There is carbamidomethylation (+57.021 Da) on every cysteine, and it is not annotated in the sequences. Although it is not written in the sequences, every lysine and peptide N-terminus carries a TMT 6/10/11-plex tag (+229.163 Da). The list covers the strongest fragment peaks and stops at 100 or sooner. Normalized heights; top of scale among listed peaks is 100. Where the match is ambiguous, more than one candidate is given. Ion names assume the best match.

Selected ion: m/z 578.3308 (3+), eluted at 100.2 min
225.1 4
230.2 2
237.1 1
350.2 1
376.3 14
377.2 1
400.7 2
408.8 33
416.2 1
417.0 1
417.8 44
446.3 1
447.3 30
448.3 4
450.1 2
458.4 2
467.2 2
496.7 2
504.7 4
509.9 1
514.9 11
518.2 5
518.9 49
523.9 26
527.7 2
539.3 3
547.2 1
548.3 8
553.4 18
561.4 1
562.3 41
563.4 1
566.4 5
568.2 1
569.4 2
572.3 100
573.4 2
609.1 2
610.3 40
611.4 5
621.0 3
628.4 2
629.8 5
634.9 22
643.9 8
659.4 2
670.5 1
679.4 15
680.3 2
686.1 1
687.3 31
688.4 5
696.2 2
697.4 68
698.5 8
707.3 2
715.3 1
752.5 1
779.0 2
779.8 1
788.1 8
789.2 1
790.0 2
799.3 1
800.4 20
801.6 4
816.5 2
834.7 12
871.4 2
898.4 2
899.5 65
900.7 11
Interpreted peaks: 376.3 is y1 +K, 447.3 is y2 +A, 610.3 is y3 +Y, 697.4 is y4 +S, 417.8 is y5 2+ +H, 523.9 is y7 2+ +LV, 572.3 is b3 +WGV, 687.3 is b4 +D, 800.4 is b5 +L, 400.7 is b5 2+, 899.5 is b6 +V, 518.9 is b7 2+ +H, 562.3 is b8 2+ +S, 643.9 is b9 2+ +Y, 408.8 is y5-H2O 2+, 458.4 is y6-H2O 2+, 514.9 is y7-H2O 2+, 553.4 is b8-H2O 2+, 634.9 is b9-H2O 2+, 679.4 is b10 2+ or y4-H2O, 377.2 is y1 iso1, 448.3 is y2 iso1, 573.4 is b3 iso1, 611.4 is y3 iso1, 688.4 is b4 iso1, 698.5 is y4 iso1, 801.6 is b5 iso1, 900.7 is b6 iso1
Interpretation: WGVDLVHSYAK
Assignment confidence: 0.99
Molecular formula: C76[13C]8H127N17[15N]2O20 | Precursor mass error: -0.5 ppm | Explained intensity: 86% | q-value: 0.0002 | Protein match: Integral membrane protein (PAPYR_8912, A0ABQ8UC55) | Residues: 52-62 | Protein's organism: Paratrimastix pyriformis | Neutral mass: 1731.971 Da

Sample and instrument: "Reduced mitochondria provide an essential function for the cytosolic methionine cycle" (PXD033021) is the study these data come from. Sample organism: Paratrimastix pyriformis. Recorded for this sample: material: cells; tmt channels: differential centrifugation subcellular fractions (LOPIT). Proteins were digested with trypsin. These are CID spectra acquired on Orbitrap Fusion. The fragment scans are low resolution (about ±0.5 m/z).